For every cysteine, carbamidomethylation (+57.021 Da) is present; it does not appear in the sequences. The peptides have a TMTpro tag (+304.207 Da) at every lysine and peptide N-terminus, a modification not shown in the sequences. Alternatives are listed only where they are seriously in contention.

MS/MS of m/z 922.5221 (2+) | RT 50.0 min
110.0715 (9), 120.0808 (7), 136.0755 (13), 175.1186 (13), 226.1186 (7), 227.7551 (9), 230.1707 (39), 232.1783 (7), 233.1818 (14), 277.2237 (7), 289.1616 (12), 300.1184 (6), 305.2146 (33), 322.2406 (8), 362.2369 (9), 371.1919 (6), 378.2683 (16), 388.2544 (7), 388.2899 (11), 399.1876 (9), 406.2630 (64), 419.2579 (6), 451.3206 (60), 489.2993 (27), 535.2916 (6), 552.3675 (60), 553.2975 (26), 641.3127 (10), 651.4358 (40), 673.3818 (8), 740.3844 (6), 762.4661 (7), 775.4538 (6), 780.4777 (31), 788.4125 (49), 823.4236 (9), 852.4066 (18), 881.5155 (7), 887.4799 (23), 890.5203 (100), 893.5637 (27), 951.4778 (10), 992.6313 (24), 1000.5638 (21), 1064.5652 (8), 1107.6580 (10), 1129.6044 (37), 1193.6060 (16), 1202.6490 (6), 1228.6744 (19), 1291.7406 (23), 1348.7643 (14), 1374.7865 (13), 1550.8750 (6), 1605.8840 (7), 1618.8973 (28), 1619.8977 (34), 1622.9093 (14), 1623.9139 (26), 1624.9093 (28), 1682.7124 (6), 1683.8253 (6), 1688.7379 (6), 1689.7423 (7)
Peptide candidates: {"TM[+15.9949]PSDVLEVTK": 0.99}
Modifications: oxidation on M2
Formula: C68[13C]14H140N14[15N]4O26S
Mass error: +2.1 ppm
Intensity explained: 67%
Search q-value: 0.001
Organism: Homo sapiens
Measured neutral mass: 1843.030 Da
Termini: one end was not made by the enzyme
Ions assigned: 300.1184 internal PSD, 305.2146 cleaved tag, 378.2683 a1, 399.1876 internal PSDV, 406.2630 b1, 451.3206 y1, 489.2993 b2-CH4SO, 535.2916 b2-H2O, 552.3675 y2, 553.2975 b2, 641.3127 internal PSDVLE, 651.4358 y3, 673.3818 b4-CH4SO, 762.4661 y4-H2O, 780.4777 y4, 788.4125 b5-CH4SO, 852.4066 b5, 887.4799 b6-CH4SO, 890.5203 precursor-CH4SO++, 893.5637 y5, 951.4778 b6, 992.6313 y6, 1000.5638 b7-CH4SO, 1064.5652 b7, 1107.6580 y7, 1129.6044 b8-CH4SO, 1193.6060 b8, 1228.6744 b9-CH4SO, 1291.7406 y9, 1374.7865 y10-CH4SO

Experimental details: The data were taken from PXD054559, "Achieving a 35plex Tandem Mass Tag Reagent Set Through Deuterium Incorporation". Taxon: Homo sapiens. Recorded for this sample: material: cells. Proteins were subjected to digestion with trypsin. The method of fragmentation was HCD.